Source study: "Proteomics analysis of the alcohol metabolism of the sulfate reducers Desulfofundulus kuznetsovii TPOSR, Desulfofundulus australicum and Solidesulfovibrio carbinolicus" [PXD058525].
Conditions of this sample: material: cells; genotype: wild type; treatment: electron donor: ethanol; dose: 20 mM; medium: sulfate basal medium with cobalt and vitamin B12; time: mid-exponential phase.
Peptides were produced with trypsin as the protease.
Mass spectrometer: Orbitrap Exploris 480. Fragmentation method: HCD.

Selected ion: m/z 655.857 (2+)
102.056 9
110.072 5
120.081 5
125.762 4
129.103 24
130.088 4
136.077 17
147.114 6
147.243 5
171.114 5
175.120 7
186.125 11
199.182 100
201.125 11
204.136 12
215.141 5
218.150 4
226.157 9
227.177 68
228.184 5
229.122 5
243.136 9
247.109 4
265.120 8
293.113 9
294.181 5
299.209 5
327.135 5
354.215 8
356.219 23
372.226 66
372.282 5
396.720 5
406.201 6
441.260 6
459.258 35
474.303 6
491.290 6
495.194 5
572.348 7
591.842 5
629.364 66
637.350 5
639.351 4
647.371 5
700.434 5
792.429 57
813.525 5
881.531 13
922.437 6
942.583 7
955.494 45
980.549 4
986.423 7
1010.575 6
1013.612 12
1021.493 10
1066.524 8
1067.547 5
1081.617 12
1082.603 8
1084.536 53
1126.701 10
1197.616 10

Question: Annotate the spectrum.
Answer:
| m/z | ion |
|---|---|
| 147.114 | y1 +K |
| 204.136 | y2 +G |
| 372.226 | y4 +PA |
| 459.258 | y5 +S |
| 572.348 | y6 +L |
| 629.364 | y7 +G |
| 792.429 | y8 +Y |
| 396.720 | y8^2+ |
| 955.494 | y9 +Y |
| 1084.536 | y10 +E |
| 1197.616 | y11 +L |
| 227.177 | b2 +LL |
| 356.219 | b3 +E |
| 129.103 | y1-H2O |
| 130.088 | y1-NH3 |
| 186.125 | y2-H2O |
| 354.215 | y4-H2O |
| 1066.524 | y10-H2O |
| 199.182 | a2 |
| 171.114 | internal-GL |
| 201.125 | internal-LS |
| 215.141 | internal-LE-CO |
| 243.136 | internal-LE |
| 265.120 | internal-EY-CO |
| 293.113 | internal-EY |
| 327.135 | internal-YY |
| 406.201 | internal-LEY |
| 102.056 | Imm-E |
| 136.077 | Imm-Y |

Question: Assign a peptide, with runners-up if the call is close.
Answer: LLEYYGLSPAGK
Assignment confidence: 99%
Other contenders: none

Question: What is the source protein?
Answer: Bifunctional protein FolD (folD, A0A4P6HHD9, Solidesulfovibrio carbinolicus), residues 147 to 158.

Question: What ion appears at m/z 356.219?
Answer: The identity of the m/z 356.219 peak is b3: the first 3 residues (LLE), charge 1+.

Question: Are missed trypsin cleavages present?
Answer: Zero missed sites.

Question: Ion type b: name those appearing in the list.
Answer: b2 and b3.